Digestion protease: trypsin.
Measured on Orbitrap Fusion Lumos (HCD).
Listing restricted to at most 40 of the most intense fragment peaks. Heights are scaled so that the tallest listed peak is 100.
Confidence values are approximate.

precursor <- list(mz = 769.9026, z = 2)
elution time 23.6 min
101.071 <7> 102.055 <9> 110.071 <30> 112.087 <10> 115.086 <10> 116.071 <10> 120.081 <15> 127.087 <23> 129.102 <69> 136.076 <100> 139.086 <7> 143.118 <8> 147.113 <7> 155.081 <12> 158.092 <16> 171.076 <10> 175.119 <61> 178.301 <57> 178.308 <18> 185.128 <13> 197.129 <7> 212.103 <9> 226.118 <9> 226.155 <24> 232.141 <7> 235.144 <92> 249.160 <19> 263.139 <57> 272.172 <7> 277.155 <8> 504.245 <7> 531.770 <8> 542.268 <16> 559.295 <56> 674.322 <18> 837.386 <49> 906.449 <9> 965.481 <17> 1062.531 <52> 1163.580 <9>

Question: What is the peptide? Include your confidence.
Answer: VYLTPKYDNNGVR
Posterior probability: 0.99

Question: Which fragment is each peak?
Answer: immonium R-NH3 112.087 | immonium Y 136.076 | y1-NH3 158.092 | y1 175.119 | internal PK 226.155 | a2 235.144 | internal YL-CO 249.160 | b2 263.139 | internal YL 277.155 | internal PKYD 504.245 | y9^2 531.770 | y5-NH3 542.268 | y5 559.295 | y6 674.322 | y7 837.386 | y8 965.481 | y9 1062.531 | y10 1163.580